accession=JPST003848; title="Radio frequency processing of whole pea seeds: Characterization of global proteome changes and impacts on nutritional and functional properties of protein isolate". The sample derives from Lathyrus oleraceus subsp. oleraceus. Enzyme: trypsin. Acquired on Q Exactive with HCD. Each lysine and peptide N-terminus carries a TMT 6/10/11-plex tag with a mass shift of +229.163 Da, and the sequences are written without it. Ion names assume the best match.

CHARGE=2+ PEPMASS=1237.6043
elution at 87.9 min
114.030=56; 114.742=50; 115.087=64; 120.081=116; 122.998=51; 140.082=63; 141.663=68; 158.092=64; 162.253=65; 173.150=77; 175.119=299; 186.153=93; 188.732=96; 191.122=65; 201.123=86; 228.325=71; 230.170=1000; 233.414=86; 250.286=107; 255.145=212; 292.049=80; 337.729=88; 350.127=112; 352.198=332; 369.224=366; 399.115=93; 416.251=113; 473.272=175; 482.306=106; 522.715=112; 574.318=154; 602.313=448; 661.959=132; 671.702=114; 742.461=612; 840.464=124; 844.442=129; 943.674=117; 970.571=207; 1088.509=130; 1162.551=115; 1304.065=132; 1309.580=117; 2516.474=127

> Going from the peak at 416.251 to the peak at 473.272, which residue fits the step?
Subtraction gives 57.021, which matches the residue mass of glycine (G) (57.021).

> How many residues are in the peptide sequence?
The peptide has 19 residues.

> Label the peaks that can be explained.
175.119: y1, 369.224: y3, 482.306: y4, 742.461: y6, 970.571: y8, 416.251: b1, 473.272: b2, 602.313: b3, 844.442: b5, 1088.509: b7, 158.092: y1-17, 255.145: y2-17, 352.198: y3-17, 840.464: y7-17, 574.318: a3, 120.081: imm(F), 230.170: cleaved tag

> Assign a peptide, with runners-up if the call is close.
WGELEEDDGEDLDFLLPPR - 99%

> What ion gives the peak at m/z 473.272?
The annotation at m/z 473.272 is b2, which stands for the first 2 residues (WG), charge 1+.

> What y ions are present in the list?
y1, y3, y4, y6 and y8.